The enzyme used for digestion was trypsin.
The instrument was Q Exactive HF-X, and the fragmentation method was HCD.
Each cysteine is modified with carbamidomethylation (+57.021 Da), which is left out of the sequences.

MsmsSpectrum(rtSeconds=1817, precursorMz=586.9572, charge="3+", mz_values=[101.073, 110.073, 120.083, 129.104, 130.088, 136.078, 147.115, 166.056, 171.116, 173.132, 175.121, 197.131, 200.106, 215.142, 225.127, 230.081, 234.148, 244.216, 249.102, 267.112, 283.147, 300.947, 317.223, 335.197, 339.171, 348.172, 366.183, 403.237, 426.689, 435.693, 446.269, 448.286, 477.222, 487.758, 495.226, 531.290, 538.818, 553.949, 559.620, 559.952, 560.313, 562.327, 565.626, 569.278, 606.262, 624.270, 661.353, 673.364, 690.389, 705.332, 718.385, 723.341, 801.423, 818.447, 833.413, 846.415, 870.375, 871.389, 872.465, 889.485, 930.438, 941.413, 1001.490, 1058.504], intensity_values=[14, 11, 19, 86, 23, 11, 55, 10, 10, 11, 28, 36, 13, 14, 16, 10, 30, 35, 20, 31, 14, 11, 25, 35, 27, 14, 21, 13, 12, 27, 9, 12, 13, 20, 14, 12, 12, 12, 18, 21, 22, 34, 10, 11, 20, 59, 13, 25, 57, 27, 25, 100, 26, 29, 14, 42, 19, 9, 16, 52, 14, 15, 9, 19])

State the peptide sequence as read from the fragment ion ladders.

Neutral precursor mass: 1757.850 Da, from m/z 586.9572 at charge 3+.

y series, C-terminal residue first, counted from water plus a proton (19.018):
y1 147.115: +128.097 = K
y2 234.148: +87.033 = S
y3 335.197: +101.049 = T
y4 448.286: +113.089 = L/I
y5 562.327: +114.041 = N
y6 690.389: +128.062 = Q
y7 818.447: +128.058 = Q
y8 889.485: +71.038 = A
What is left from the last y ion to MH+: 869.37 = a gap, left open

b ions: N-terminus first, starting mass one proton (1.007):
b2 267.112: +266.105 = possibly E + H
b3 366.183: +99.071 = V
b4 495.226: +129.043 = E
b5 624.270: +129.044 = E
b6 723.341: +99.071 = V
b7 870.375: +147.034 = M(+15.99)
b8 941.413: +71.038 = A

Reading, N- to C-terminus: {266.105}VEEVM[Oxidation]AQQNLTSK (unresolved stretches are given as masses). Any L could be I.

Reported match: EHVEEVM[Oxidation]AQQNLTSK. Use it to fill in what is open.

266.105: EH, 266.102 by calculation
Its calculated mass is 1757.825 Da, and the precursor gives 1757.850.

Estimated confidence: 0.99
Assigned peaks: [(723.341, "b6"), (129.104, "y1-18"), (624.270, "b5"), (690.389, "y6"), (147.115, "y1"), (889.485, "y8"), (197.131, "LT-18 internal"), (335.197, "y3"), (562.327, "y5"), (267.112, "b2"), (234.148, "y2"), (818.447, "y7"), (435.693, "b7(2+)"), (705.332, "b6-18"), (801.423, "y7-17"), (673.364, "y6-17"), (130.088, "y1-17"), (366.183, "b3"), (249.102, "b2-18"), (606.262, "b5-18"), (870.375, "b7"), (872.465, "y8-17"), (941.413, "b8"), (215.142, "LT internal"), (495.226, "b4"), (348.172, "b3-18"), (101.073, "Imm-Q"), (200.106, "AQ internal"), (448.286, "y4"), (426.689, "b7-18(2+)"), (110.073, "Imm-H"), (565.626, "precursor-64(3+)")]